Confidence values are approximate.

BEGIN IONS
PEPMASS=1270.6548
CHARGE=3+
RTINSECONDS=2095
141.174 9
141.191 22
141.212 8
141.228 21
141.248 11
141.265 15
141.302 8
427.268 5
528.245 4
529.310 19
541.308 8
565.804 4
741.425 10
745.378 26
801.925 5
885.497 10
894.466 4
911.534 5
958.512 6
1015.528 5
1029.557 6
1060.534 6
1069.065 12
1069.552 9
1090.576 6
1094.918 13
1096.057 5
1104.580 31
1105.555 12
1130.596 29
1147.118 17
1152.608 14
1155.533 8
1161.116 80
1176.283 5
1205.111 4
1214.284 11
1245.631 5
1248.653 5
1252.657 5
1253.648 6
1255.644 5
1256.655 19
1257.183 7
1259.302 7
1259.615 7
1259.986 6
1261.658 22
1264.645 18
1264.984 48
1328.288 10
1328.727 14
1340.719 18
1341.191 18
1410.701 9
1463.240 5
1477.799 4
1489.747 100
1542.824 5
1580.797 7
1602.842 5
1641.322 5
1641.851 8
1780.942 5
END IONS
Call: GINGADAQEALDRVGITVNKNAIPFDTGSPMKPSGIR (highly likely, 90%)
Mods: none
Molecular formula: C163H269N49O54S
Matched intensity: 59%
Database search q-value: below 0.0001
Protein match: Serine hydroxymethyltransferase (glyA, B2UM06)
Protein positions: 470-506
Precursor neutral mass: 3808.943 Da
Residues the ladder does not order: G1-D6, A7-E9, A10-D12, R13-V14, G15-I16, T17-V18, P24-F25, G28-S29, P30-K32, P33-R37
Explained peaks:
427.268 int. KNAI
528.245 b6+
529.310 y5+
565.804 y11++
745.378 y14++
801.925 y15++
885.497 y8+
894.466 y17++
958.512 y18++
1015.528 y19++
1029.557 y10+
1060.534 b21-NH3++
1069.065 b21++
1096.057 b22-NH3++
1104.580 b22++
1130.596 y11+
1152.608 b23-NH3++
1155.533 b12+
1161.116 b23++
1245.631 y12+
1264.645 parent-H2O+++
1264.984 parent-NH3+++
1410.701 b14+
1463.240 b29++
1477.799 y28++
1489.747 y14+
1580.797 b16+
1602.842 y15+
1641.322 b32++
1641.851 y31++
1780.942 b18+

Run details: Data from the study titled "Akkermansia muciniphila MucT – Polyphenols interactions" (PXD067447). Species: Akkermansia muciniphila ATCC BAA-835. Recorded for this sample: strain: MucT (ATCC BAA-835); material: cells; medium: basal medium; treatment: vehicle control; time: 12 h. The digesting enzyme was trypsin. Measured on Orbitrap Exploris 480 (HCD).